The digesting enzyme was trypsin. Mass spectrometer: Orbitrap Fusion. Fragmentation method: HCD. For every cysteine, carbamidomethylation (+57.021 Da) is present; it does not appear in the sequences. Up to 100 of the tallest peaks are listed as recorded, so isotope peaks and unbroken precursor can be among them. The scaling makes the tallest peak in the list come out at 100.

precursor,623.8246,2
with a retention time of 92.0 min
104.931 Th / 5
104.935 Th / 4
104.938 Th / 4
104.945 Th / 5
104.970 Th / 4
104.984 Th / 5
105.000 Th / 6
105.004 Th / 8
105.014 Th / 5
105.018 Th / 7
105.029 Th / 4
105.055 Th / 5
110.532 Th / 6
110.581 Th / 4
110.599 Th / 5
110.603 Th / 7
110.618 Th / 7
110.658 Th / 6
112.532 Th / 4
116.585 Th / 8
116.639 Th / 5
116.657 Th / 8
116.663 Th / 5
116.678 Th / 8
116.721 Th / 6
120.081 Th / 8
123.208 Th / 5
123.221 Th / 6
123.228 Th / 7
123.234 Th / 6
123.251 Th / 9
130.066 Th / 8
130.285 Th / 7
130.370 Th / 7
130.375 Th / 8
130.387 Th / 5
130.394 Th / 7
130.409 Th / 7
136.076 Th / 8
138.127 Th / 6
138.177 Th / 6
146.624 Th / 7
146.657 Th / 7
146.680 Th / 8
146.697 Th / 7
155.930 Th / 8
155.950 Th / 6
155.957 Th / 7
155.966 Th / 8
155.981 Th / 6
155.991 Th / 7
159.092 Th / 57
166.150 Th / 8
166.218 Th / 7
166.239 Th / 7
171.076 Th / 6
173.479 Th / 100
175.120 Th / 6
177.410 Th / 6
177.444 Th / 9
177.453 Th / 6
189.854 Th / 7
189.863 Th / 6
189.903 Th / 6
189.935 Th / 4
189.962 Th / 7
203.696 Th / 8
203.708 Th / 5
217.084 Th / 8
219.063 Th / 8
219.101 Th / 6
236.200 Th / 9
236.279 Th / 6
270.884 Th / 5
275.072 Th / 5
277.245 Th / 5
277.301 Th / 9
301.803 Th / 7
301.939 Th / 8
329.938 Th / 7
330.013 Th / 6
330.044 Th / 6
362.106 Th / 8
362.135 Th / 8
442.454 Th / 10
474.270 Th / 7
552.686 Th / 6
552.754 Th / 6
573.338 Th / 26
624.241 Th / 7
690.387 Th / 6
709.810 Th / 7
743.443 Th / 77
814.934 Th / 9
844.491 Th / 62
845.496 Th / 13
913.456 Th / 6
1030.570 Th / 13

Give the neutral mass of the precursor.
1245.635 Da [(m/z − 1.00728) × 2].

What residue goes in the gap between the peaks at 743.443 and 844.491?
The match is threonine (T): gap 101.048, residue mass 101.048.

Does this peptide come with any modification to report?
The answer is no.

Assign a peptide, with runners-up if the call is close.
TDWTGLVDALR
Chance of being right: 0.99

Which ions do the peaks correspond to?
159.092 → W immonium
175.120 → y_1+
217.084 → b_2+
474.270 → y_4+
573.338 → y_5+
743.443 → y_7+
844.491 → y_8+
845.496 → y_8+ isotope
1030.570 → y_9+